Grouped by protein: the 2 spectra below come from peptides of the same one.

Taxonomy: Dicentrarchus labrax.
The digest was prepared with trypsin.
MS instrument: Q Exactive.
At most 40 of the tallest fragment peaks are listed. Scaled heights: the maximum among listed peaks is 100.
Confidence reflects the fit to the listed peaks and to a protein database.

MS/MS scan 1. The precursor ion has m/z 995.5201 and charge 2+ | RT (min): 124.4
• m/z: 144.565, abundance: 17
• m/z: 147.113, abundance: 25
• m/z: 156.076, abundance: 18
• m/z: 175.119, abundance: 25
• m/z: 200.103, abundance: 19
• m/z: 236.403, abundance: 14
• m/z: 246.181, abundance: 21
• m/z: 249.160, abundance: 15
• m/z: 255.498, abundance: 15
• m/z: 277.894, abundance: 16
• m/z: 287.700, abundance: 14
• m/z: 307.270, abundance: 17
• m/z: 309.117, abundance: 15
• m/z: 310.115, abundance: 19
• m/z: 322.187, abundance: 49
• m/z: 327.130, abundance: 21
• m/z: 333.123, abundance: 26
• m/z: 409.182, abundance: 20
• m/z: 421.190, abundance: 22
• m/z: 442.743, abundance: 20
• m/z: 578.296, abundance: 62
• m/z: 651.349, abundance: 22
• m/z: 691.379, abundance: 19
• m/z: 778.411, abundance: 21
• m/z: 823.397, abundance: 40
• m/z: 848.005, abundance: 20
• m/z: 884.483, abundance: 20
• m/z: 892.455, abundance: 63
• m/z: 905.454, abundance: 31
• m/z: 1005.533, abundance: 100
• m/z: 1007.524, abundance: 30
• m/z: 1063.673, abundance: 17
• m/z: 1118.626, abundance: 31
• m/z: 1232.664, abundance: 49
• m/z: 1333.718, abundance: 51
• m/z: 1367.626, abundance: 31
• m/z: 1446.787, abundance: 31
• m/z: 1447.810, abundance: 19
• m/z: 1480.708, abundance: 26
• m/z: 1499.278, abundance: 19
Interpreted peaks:
mz,ion
147.113,y1 +K
246.181,y2 +V
578.296,y5 +C(cam)TA
691.379,y6 +I
778.411,y7 +S
892.455,y8 +N
1005.533,y9 +L
1118.626,y10 +L
1232.664,y11 +N
1333.718,y12 +T
1446.787,y13 +L
200.103,b2 +AQ
333.123,int C(cam)TA
Putative peptide: AQGTGELTNLLNSIC(cam)TAVK (99%)

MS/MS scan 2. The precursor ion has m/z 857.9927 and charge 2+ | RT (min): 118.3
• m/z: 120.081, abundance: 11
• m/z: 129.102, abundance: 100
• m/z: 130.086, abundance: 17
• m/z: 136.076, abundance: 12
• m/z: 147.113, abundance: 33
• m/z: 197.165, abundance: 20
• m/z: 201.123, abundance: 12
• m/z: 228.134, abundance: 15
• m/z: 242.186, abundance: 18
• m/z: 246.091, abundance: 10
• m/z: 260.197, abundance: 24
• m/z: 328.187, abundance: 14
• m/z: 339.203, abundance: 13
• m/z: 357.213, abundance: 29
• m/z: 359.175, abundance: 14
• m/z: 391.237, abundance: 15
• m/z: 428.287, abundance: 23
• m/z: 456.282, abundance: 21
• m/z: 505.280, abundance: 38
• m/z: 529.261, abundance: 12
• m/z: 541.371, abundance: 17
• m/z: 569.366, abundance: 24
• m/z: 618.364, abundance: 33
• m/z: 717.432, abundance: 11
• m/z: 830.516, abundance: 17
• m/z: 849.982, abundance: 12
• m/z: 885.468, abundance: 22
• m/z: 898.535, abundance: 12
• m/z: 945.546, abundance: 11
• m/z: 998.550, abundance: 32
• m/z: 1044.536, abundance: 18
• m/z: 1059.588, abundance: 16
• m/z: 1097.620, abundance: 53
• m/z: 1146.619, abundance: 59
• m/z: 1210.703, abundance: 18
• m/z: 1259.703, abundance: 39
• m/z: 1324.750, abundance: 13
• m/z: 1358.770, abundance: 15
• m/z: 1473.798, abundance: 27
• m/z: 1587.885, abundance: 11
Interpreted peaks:
mz,ion
147.113,y1 +K
260.197,y2 +I
391.237,y3 +M
505.280,y4 +N
618.364,y5 +I
717.432,y6 +V
830.516,y7 +L
945.546,y8 +D
1059.588,y9 +N
1146.619,y10 +S
1259.703,y11 +L
1358.770,y12 +V
1473.798,y13 +D
242.186,b2 +KL
357.213,b3 +D
456.282,b4 +V
569.366,b5 +L
885.468,b8 +SND
998.550,b9 +L
1097.620,b10 +V
1210.703,b11 +I
1324.750,b12 +N
129.102,y1-H2O
130.086,y1-NH3
339.203,b3-H2O
428.287,a4
541.371,a5
201.123,int LS
228.134,int IN
246.091,int NM
328.187,int LDV
359.175,int INM
Putative peptide: KLDVLSNDLVINMIK (99%)

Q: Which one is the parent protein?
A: Fructose-1,6-bisphosphatase 1 (fbp1b, A0A8C4GRA8).

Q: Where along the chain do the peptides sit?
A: AQGTGELTNLLNSICTAVK (25-43), KLDVLSNDLVINMIK (73-87).

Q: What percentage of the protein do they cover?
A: That is 34 of 337 residues, so 10%.